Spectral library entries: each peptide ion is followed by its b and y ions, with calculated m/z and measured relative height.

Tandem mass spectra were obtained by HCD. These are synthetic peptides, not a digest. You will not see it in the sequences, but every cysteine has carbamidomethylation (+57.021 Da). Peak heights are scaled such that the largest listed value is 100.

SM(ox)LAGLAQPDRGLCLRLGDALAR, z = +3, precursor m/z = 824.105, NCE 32
175.119=63 <y1>
235.075=24 <b2>
348.159=10 <b3>
430.277=100 <y4>
589.301=7 <b6>
657.869=8 <y12++>
660.339=11 <b7>
715.410=10 <y7>
735.920=79 <y13++>
1021.020=56 <b19++>
1148.599=20 <b22++>

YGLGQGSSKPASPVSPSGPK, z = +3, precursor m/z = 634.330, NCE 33
147.113=33 <y1>
221.092=58 <b2>
244.166=30 <y2>
301.187=10 <y3>
334.176=13 <b3>
384.716=31 <y8++>
391.198=9 <b4>
485.272=34 <y5>
512.277=19 <y11++>
567.283=6 <b12++>
572.304=45 <y6>
576.325=10 <y12++>
671.372=13 <y7>
691.867=43 <y15++>
755.897=11 <y16++>
768.425=62 <y8>
784.407=87 <y17++>
840.949=17 <y18++>
855.457=34 <y9>
869.460=46 <y19++>
926.494=13 <y10>
1023.547=100 <y11>

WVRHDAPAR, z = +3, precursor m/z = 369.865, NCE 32
172.108=24 <y3++>
175.119=100 <y1>
246.156=20 <y2>
290.161=6 <b4++>
333.670=16 <y6++>
343.209=80 <y3>
347.675=14 <b5++>
383.193=7 <b6++>
411.720=24 <y7++>
414.246=89 <y4>
442.256=8 <b3>
461.254=76 <y8++>
529.273=23 <y5>
579.315=6 <b4>
666.332=16 <y6>
694.342=10 <b5>

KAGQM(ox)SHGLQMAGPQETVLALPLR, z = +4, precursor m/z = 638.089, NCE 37
175.119=42 <y1>
193.132=4 <y3++>
200.139=7 <b2>
385.256=39 <y3>
407.187=7 <b8++>
463.729=4 <b9++>
498.340=34 <y4>
527.759=40 <b10++>
569.377=79 <y5>
593.279=30 <b11++>
628.797=26 <b12++>
657.308=62 <b13++>
682.461=100 <y6>
705.834=6 <b14++>
756.346=6 <b7>
769.864=21 <b15++>
781.529=21 <y7>
834.385=7 <b16++>
882.577=10 <y8>
926.451=12 <b9>
1185.550=7 <b11>

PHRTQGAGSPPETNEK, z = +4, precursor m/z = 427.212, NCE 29
147.113=7 <y1>
339.178=4 <b6++>
359.174=3 <y6++>
374.696=4 <b7++>
403.207=23 <b8++>
407.701=7 <y7++>
446.723=100 <b9++>
491.243=17 <y14+++>
491.246=17 <y4>
495.249=3 <b10++>
620.289=15 <y5>
717.341=39 <y6>

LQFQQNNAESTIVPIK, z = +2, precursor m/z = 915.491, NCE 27
147.113=9 <y1>
242.150=38 <b2>
260.197=3 <y2>
357.250=100 <y3>
389.218=9 <b3>
456.318=19 <y4>
517.277=5 <b4>
569.402=3 <y5>
645.336=4 <b5>
657.357=2 <y12++>
670.450=3 <y6>
721.386=2 <y13++>
757.482=8 <y7>
759.378=2 <b6>
794.920=6 <y14++>
858.949=1 <y15++>
873.421=2 <b7>
886.524=9 <y8>
944.458=2 <b8>
957.562=7 <y9>
1071.604=8 <y10>
1073.501=1 <b9>
1160.533=1 <b10>
1185.647=16 <y11>
1261.581=1 <b11>
1313.706=13 <y12>
1374.665=1 <b12>
1441.765=6 <y13>
1473.733=3 <b13>
1588.833=9 <y14>

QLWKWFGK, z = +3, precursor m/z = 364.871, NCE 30
147.113=33 <y1>
176.105=1 <y3++>
204.134=100 <y2>
242.150=2 <b2>
333.192=14 <y5++>
351.203=85 <y3>
426.232=8 <y6++>
428.229=3 <b3>
473.750=5 <b7++>
482.774=1 <y7++>
537.282=62 <y4>
665.377=24 <y5>
851.456=4 <y6>

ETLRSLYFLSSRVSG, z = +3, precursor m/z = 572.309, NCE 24
163.071=6 <y2>
231.098=1 <b2>
262.140=1 <y3>
296.656=4 <y6++>
350.703=2 <b6++>
353.198=11 <y7++>
418.241=9 <y4>
426.732=7 <y8++>
432.235=9 <b7++>
500.283=1 <b4>
505.273=21 <y5>
505.769=13 <b8++>
508.264=2 <y9++>
562.311=5 <b9++>
587.315=1 <b5>
592.305=100 <y6>
605.827=3 <b10++>
686.373=1 <y12++>
700.399=12 <b6>
705.389=38 <y7>
727.394=6 <b12++>
742.915=4 <y13++>
776.928=9 <b13++>
793.438=1 <y14++>
820.444=2 <b14++>
852.457=16 <y8>
863.462=31 <b7>
1010.531=31 <b8>
1015.521=3 <y9>
1123.615=2 <b9>

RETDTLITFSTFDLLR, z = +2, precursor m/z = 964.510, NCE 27
175.119=33 <y1>
286.151=6 <b2>
387.199=4 <b3>
401.287=72 <y3>
502.226=100 <b4>
663.377=4 <y11++>
663.382=4 <y5>
716.357=5 <b6>
829.441=11 <b7>
930.489=7 <b8>
998.531=5 <y8>
1077.557=5 <b9>
1099.578=11 <y9>
1426.794=55 <y12>
1527.733=44 <b13>
1642.869=4 <y14>
1753.901=11 <b15>
1771.911=5 <y15>

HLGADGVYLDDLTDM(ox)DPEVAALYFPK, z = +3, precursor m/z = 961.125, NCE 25
147.113=8 <y1>
244.166=88 <y2>
251.150=19 <b2>
276.132=1 <b6++>
308.172=2 <b3>
325.666=1 <b7++>
379.209=9 <b4>
391.234=89 <y3>
407.198=8 <b8++>
463.740=16 <b9++>
494.236=16 <b5>
521.254=5 <b10++>
551.257=6 <b6>
554.297=41 <y4>
567.813=95 <y10++>
578.767=18 <b11++>
625.327=8 <y11++>
635.309=12 <b12++>
650.326=78 <b7>
667.381=26 <y5>
685.833=25 <b13++>
698.844=10 <y12++>
738.419=33 <y6>
743.346=5 <b14++>
756.358=8 <y13++>
806.882=16 <y14++>
809.456=58 <y7>
813.389=51 <b8>
816.864=5 <b15++>
863.424=5 <y15++>
874.378=7 <b16++>
908.524=19 <y8>
920.937=1 <y16++>
922.904=1 <b17++>
926.473=33 <b9>
987.425=9 <b18++>
1034.993=2 <y18++>
1036.959=8 <b19++>
1037.567=8 <y9>
1041.500=21 <b10>
1072.478=12 <b20++>
1107.997=14 <b21++>
1116.525=3 <y19++>
1134.619=100 <y10>
1156.527=47 <b11>
1164.539=5 <b22++>
1246.070=3 <b23++>
1249.646=34 <y11>
1269.611=39 <b12>
1370.659=18 <b13>
1372.654=3 <y25++>
1396.682=12 <y12>
1485.686=10 <b14>
1511.709=19 <y13>
1612.756=15 <y14>
1632.721=5 <b15>
1725.840=1 <y15>
1747.748=15 <b16>

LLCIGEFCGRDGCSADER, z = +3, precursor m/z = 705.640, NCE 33
175.119=35 <y1>
227.175=25 <b2>
304.162=83 <y2>
387.206=27 <b3>
561.733=4 <y10++>
641.749=7 <y11++>
715.283=23 <y12++>
779.804=8 <y13++>
794.310=13 <y7>
808.315=100 <y14++>
864.857=41 <y15++>
944.872=61 <y16++>

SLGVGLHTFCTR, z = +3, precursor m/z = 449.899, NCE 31
175.119=7 <y1>
201.123=22 <b2>
258.145=7 <b3>
276.167=3 <y2>
411.190=51 <y6++>
436.197=8 <y3>
467.732=5 <y7++>
496.243=32 <y8++>
536.766=4 <b10++>
545.777=11 <y9++>
574.287=100 <y10++>
583.266=28 <y4>
630.830=3 <y11++>
684.313=71 <y5>
821.372=55 <y6>
934.456=3 <y7>
991.478=15 <y8>

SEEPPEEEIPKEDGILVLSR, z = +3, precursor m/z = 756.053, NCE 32
175.119=14 <y1>
217.082=11 <b2>
262.151=5 <y2>
346.124=13 <b3>
375.235=15 <y3>
443.177=47 <b4>
474.303=9 <y4>
565.332=9 <y10++>
587.388=18 <y5>
613.859=59 <y11++>
669.273=7 <b6>
670.401=5 <y12++>
757.493=34 <y7>
798.315=7 <b7>
799.443=5 <y14++>
863.965=6 <y15++>
872.520=22 <y8>
912.491=77 <y16++>
927.358=21 <b8>
1001.563=35 <y9>
1040.442=9 <b9>
1129.658=10 <y10>
1226.710=100 <y11>
1339.794=7 <y12>
1468.837=4 <y13>